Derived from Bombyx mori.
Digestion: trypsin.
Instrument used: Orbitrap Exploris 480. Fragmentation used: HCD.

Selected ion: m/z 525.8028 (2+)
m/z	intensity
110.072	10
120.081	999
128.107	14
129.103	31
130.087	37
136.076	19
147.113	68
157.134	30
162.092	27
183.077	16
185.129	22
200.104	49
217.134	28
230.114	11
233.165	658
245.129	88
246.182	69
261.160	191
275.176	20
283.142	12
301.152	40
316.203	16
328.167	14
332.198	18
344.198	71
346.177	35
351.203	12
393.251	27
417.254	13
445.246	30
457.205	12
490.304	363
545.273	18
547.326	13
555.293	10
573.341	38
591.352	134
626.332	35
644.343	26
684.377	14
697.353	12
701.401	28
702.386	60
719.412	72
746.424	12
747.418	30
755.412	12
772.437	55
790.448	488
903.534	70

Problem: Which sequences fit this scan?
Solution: FLAQTPFVK (confident)

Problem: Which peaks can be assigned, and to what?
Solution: {"immonium F": 120.081, "y1-H2O": 129.103, "y1-NH3": 130.087, "y1": 147.113, "internal-LA-CO": 157.134, "internal-LA": 185.129, "internal-AQ": 200.104, "internal-PF-CO": 217.134, "internal-QT": 230.114, "a2": 233.165, "internal-PF": 245.129, "y2": 246.182, "b2": 261.160, "internal-AQT-H2O": 283.142, "internal-AQT": 301.152, "internal-TPF-H2O": 328.167, "b3": 332.198, "internal-PFV": 344.198, "internal-TPF": 346.177, "y6-H2O^2": 351.203, "y3": 393.251, "internal-TPFV": 445.246, "y4": 490.304, "y5-H2O": 573.341, "y5": 591.352, "y6-H2O": 701.401, "y6-NH3": 702.386, "y6": 719.412, "y7-H2O": 772.437, "y7": 790.448, "y8": 903.534}